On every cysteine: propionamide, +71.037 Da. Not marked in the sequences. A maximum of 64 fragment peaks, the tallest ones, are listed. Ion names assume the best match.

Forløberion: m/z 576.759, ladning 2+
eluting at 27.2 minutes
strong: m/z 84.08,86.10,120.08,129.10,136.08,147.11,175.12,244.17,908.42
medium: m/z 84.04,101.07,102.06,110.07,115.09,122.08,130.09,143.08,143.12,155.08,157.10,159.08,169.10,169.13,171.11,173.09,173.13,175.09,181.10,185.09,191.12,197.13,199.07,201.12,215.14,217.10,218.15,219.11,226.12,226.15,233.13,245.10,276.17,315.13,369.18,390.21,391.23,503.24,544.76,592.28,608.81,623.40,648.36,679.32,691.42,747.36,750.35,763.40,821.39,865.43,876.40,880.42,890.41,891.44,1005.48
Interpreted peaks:
175.12,y1
181.10,b2-CH4SO
217.10,a2
245.10,b2
390.21,y4
503.24,y10^2
544.76,parent-CH4SO^2
592.28,y5
679.32,y6
750.35,y7
821.39,y8
890.41,y9-H2O
908.42,y9
1005.48,y10
Candidate: M[Oxidation]PSAASW[Oxidation]GTGR
Confidence: 0.90
Modified residues: oxidation on M1 and oxidation on W7 | Elemental formula: C47H73N15O17S | Share of listed intensity explained: 21% | Bond coverage: 8 of 10 | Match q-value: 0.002 | Precursor neutral mass: 1151.503 Da

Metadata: Conditions of this sample: method: Q Exactive HF. Proteins were digested with trypsin. Fragmentation = HCD.